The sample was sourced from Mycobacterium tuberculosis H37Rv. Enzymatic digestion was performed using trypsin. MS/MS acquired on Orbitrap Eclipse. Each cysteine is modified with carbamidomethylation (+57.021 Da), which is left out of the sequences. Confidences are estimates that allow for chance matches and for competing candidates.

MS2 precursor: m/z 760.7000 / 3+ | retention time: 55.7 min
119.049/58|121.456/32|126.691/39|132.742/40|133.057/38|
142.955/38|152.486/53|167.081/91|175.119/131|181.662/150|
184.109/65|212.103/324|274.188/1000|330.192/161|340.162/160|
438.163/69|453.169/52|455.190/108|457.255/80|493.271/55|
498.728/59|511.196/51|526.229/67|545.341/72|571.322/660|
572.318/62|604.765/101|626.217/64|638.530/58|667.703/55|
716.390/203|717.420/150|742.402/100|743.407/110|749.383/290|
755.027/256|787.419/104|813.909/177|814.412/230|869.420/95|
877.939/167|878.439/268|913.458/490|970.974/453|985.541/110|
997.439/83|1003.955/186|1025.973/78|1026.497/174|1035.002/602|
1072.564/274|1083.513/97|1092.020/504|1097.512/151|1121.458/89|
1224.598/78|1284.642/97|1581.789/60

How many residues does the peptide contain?
21 amino acid residues.

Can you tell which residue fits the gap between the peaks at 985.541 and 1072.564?
Subtraction gives 87.023, which matches the residue mass of serine (S) (87.032).

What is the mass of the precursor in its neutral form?
2279.078 Da = 3 × (m/z − 1.00728).

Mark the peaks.
  175.119 y1 +R
  274.188 y2 +V
  716.390 y6
  985.541 y9 +PTA
  493.271 y9^2
  1072.564 y10 +S
  1284.642 y12 +PD
  749.383 y14^2 +GR
  813.909 y15^2 +E
  877.939 y16^2 +Q
  913.458 y17^2 +A
  970.974 y18^2 +D
  1035.002 y19^2 +Q
  1092.020 y20^2 +N
  212.103 b2 +PN
  340.162 b3 +Q
  455.190 b4 +D
  526.229 b5 +A
  498.728 b9^2
  604.765 b11^2 +PD
  1003.955 b19^2
  869.420 y16-NH3^2
  1026.497 y19-NH3^2
  1083.513 y20-NH3^2
  438.163 b4-NH3
  184.109 a2
  755.027 prec-NH3^3
  814.412 y15^2+i
  878.439 y16^2+i

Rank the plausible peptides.
PNQDAQEGRPDSPTAEVVDVR - high, 99%

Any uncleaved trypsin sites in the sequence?
No.

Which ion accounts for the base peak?
m/z 274.188 represents y2, namely the last 2 residues (VR), charge 1+.